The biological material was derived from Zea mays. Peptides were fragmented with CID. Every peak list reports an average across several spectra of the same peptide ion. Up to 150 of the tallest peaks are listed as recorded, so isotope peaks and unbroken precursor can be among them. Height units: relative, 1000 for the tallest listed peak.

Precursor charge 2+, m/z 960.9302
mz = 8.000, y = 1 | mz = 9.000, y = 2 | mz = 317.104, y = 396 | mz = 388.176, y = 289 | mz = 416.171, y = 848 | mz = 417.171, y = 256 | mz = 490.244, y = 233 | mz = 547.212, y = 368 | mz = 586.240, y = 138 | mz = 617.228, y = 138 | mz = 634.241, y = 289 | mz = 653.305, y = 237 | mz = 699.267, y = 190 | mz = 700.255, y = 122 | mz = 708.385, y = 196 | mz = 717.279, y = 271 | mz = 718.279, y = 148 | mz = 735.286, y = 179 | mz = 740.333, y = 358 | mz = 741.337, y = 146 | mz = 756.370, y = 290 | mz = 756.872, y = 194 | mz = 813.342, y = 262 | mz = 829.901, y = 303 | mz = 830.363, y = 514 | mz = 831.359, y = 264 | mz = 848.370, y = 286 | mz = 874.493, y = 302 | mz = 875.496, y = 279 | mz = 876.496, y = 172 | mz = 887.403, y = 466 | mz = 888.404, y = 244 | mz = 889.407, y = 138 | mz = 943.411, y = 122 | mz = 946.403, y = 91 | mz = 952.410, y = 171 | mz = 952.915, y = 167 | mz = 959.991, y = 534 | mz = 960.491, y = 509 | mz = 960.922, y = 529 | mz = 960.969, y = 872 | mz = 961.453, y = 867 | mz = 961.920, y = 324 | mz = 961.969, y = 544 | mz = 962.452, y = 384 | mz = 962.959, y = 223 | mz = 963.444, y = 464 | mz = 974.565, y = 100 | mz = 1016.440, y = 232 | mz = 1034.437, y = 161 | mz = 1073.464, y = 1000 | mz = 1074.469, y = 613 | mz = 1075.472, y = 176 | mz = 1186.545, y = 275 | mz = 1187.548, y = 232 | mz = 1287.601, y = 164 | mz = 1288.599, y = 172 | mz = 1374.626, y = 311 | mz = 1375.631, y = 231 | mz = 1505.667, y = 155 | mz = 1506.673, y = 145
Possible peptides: {"DSNVMSTLGEFSYDLDK": "99%"}
Mods: none
Calculated monoisotopic mass: 1919.8459 Da
Order taken from the database: D1-N3, D14-K17
Peak annotations: 317.10 b3, 388.18 a4, 416.17 b4, 417.17 b4 M+1, 490.24 y4, 547.21 b5, 634.24 b6, 653.31 y5, 717.28 b7-18, 718.28 b7-18 M+1, 735.29 b7, 740.33 y6, 741.34 y6 M+1, 830.36 b8-18, 831.36 b8-18 M+1, 848.37 b8, 887.40 y7, 888.40 y7 M+1, 889.41 y7 M+2, 952.41 parent-17^2, 952.92 parent-17^2 M+1, 960.92 parent^2, 1016.44 y8, 1034.44 b10, 1073.46 y9, 1074.47 y9 M+1, 1075.47 y9 M+2, 1186.55 y10, 1187.55 y10 M+1, 1287.60 y11, 1288.60 y11 M+1, 1374.63 y12, 1375.63 y12 M+1, 1505.67 y13, 1506.67 y13 M+1